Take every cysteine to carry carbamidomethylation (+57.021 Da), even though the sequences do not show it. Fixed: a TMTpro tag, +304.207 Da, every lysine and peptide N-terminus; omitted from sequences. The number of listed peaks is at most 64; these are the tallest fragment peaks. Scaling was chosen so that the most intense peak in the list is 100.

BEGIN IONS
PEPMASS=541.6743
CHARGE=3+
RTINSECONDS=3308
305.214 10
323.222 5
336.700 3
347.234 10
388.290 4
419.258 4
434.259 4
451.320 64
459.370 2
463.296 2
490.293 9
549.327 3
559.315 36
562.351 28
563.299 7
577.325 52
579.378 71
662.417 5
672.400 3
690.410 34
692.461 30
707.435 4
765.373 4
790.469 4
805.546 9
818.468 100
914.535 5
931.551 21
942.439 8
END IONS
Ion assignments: 305.214 (whole tag) | 419.258 (b1) | 451.320 (y1) | 490.293 (b2) | 549.327 (a3) | 559.315 (b3-H2O) | 562.351 (y2-NH3) | 577.325 (b3) | 579.378 (y2) | 662.417 (a4) | 672.400 (b4-H2O) | 690.410 (b4) | 692.461 (y3) | 790.469 (a5) | 805.546 (y4) | 818.468 (b5) | 931.551 (b6)
Proposed peptides: {"NASLQLLQK": "99%"}
Elemental formula: C60[13C]14H129N15[15N]4O20
Calculated mass: 1622.0012 Da
Error: -0.1 ppm
Matched intensity: 89%
Cleavages seen: 8 of 8
Protein: Pleckstrin homology-like domain family B member 1 (PHLDB1, Q86UU1)
Organism: Homo sapiens

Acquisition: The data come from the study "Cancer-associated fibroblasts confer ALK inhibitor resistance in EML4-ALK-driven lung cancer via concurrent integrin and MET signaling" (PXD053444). Material from Homo sapiens was analysed. Sample details: run type: fraction series; extract: whole proteome (no phospho-enrichment); tmt channels: vehicle (DMSO) or ALK inhibitor (AL1), monoculture or coculture with fibroblasts, 4 replicates each; fraction: 23. Enzyme used for proteolysis: trypsin. The mass spectrometer used for acquisition was Q Exactive.